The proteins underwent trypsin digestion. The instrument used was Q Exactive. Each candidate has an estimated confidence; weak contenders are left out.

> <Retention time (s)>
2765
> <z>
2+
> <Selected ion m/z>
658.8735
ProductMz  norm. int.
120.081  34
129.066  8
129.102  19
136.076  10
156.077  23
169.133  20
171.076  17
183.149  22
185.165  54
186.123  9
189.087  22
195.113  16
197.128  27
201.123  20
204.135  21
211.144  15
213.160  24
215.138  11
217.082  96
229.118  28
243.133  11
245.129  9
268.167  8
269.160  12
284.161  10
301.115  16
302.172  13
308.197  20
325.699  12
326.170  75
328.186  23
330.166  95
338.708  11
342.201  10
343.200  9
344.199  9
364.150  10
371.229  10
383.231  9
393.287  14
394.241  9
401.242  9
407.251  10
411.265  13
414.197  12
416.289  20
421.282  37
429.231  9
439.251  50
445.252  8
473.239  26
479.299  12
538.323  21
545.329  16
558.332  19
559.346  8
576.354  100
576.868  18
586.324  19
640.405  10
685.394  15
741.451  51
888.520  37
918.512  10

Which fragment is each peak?
204.135  y2
416.289  y4
545.329  y5
741.451  y7
371.229  y7(2+)
888.520  y8
217.082  b2
330.166  b3
429.231  b4
129.102  y1-H2O
186.123  y2-H2O
189.087  a2
302.172  a3
401.242  a4
326.170  PVE internal
328.186  DLV internal
342.201  VEI internal
344.199  VFP internal
473.239  FPVE internal
538.323  PVEIV internal
120.081  immonium F

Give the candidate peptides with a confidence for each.
TDLVFPVEIVGK
Est. probability: 99%

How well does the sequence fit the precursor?
m/z calculated: 658.8767. Resulting error: -4.8 ppm.

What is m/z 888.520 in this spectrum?
At m/z 888.520: y8, corresponding to the last 8 residues (FPVEIVGK), charge 1+.

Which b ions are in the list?
b2, b3 and b4.